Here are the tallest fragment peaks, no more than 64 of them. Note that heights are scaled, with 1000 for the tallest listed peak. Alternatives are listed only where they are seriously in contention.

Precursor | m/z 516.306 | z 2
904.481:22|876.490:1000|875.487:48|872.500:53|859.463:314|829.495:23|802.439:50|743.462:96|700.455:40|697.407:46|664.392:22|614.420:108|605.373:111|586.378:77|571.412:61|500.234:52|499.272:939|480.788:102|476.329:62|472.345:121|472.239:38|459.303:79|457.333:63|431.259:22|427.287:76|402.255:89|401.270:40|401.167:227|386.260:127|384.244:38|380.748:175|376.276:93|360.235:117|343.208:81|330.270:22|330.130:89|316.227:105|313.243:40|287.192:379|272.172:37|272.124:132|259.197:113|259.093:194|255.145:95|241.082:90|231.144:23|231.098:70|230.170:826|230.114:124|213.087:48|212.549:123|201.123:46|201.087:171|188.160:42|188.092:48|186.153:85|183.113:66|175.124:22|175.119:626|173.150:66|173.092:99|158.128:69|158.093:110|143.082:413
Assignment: AAEEVK[TMT6plex]R [high, 98%]
Chemical formula: C41[13C]4H79N12[15N]O14
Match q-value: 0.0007
Protein's organism: Mus musculus
Observed mass: 1030.597 Da
Residues the ladder does not order: none
Annotated peaks: {"y1": 175.12, "y4++": 380.75, "y6++": 480.79, "b2": 143.08, "b3": 272.12, "b4": 401.17, "b5": 500.23, "y1-NH3": 158.09, "y3-NH3": 614.42, "y4-NH3": 743.46, "y5-NH3": 872.50, "a5": 472.24, "int(AEE)": 330.13, "int(EVK[TMT6plex])": 586.38, "cleaved tag": 230.17}

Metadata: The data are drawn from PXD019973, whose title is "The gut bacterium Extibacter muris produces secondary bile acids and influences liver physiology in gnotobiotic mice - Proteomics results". The sample derives from Mus musculus. The sample: material: liver. The protein sample was treated with trypsin for digestion. MS used: Q Exactive HF.